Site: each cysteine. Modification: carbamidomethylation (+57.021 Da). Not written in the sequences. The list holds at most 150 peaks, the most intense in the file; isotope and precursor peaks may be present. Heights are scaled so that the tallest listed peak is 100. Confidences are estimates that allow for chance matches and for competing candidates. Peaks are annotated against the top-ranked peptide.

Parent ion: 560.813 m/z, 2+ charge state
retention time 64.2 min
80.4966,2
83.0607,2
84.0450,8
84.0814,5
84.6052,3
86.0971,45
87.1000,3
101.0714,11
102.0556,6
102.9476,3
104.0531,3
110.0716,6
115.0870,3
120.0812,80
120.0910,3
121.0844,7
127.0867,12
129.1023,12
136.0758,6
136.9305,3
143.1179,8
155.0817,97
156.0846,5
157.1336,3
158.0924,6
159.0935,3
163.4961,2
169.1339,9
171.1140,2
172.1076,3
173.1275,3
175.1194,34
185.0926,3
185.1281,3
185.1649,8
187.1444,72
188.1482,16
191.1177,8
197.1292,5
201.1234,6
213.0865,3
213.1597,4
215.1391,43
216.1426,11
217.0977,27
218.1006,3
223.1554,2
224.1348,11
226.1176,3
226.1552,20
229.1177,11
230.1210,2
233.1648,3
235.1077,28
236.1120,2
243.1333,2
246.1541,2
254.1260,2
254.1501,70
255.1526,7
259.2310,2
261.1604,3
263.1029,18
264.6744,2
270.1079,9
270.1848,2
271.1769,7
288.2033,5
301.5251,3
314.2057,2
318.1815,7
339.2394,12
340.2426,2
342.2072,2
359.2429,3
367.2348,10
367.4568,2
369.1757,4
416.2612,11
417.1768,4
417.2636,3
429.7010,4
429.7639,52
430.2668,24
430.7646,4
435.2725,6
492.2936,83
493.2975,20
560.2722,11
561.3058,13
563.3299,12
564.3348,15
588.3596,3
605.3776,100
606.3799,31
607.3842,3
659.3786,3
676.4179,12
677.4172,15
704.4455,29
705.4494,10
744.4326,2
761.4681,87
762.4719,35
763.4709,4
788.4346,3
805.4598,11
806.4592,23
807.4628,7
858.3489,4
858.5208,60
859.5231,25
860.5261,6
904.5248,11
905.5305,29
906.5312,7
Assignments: y5 (605.3776); PG internal (155.0817); y7 (761.4681); y4 (492.2936); imm F (120.0812); PGV internal (254.1501); y8 (858.5208); y8 2+ (429.7639); imm L/I (86.0971); y7 isotope (762.4719); y1 (175.1194); y5 isotope (606.3799); y6 (704.4455); a2 (235.1077); y8 isotope (859.5231); y8 2+ isotope (430.2668); y4 isotope (493.2975); b2 (263.1029); PG-CO internal (127.0867); PGVL internal (367.2348); y6 isotope (705.4494); DPG internal (270.1079); VL-CO internal (185.1649); LG-CO internal (143.1179); PGV internal isotope (255.1526); imm F isotope (121.0844); y2-NH3 (271.1769); LGF internal (318.1815); y8 2nd isotope (860.5261); y1-NH3 (158.0924); y3 (435.2725); PG internal isotope (156.0846); y2 (288.2033); y8 2+ 2nd isotope (430.7646); DPGV internal (369.1757); VL internal (213.1597); y7 2nd isotope (763.4709); b4 (417.1768); DP-CO internal (185.0926); DP internal (213.0865); y3-H2O (417.2636); y5 2nd isotope (607.3842); FL-CO internal (233.1648); imm L/I isotope (87.1000); FL internal (261.1604); LG internal (171.1140); a2 isotope (236.1120)
Top hit: FDPGVLGFLR - confident
Formula: C54H81N13O13; Theoretical neutral mass: 1119.6077 Da; Bond coverage: 8 of 9; Neutral mass: 1119.611 Da
Probably mixed in: TLVELFGLAR, 2+, precursor 559.83. Ions: b2 (215.1391); y2 (246.1541); b3 (314.2057); y3 (359.2429); y4 (416.2612); y5 (563.3299); y6 (676.4179); y7 (805.4598); y8 (904.5248)

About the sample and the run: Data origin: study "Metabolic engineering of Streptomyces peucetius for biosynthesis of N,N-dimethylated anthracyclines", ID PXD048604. Species sampled: Streptomyces peucetius subsp. caesius. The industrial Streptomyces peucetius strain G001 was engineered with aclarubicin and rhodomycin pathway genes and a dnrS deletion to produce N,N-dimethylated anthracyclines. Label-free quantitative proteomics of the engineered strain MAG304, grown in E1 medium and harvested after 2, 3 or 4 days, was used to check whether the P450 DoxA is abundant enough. The digestion used trypsin. The mass spectrometer used was Q Exactive HF, with HCD as the fragmentation method.